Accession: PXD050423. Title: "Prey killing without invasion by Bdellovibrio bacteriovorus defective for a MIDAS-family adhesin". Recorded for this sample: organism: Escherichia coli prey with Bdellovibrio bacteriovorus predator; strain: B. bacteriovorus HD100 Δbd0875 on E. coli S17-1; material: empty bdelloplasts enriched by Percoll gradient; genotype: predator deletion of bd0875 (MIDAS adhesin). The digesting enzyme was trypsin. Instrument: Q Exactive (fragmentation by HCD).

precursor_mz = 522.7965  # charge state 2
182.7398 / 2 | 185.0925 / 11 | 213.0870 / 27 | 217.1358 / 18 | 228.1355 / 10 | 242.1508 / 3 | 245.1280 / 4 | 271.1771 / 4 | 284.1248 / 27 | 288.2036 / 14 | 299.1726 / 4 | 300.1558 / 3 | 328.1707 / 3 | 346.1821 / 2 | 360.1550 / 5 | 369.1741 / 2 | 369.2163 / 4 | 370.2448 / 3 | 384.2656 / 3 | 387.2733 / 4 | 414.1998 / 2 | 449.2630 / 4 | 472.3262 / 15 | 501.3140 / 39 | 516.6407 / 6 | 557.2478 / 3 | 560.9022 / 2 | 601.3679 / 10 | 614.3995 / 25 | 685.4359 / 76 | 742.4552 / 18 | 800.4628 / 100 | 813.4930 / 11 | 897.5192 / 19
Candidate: FPDAINLVR
Confidence: 0.95
Modified residues: none; Elemental formula: C48H77N13O13; Precursor error: +2.0 ppm; Measured neutral mass: 1043.578 Da; Order not shown by the fragments: L7-R9
Annotation: y7 = 800.4628; y6 = 685.4359; y4 = 501.3140; internal-PD = 213.0870; internal-PDA = 284.1248; y5 = 614.3995; y8 = 897.5192; a2 = 217.1358; internal-PD-CO = 185.0925; internal-IN = 228.1355; b3 = 360.1550; b2 = 245.1280; y8(2+) = 449.2630; internal-AIN = 299.1726; y3 = 387.2733; internal-DAI = 300.1558; y3-NH3 = 370.2448; internal-DAIN = 414.1998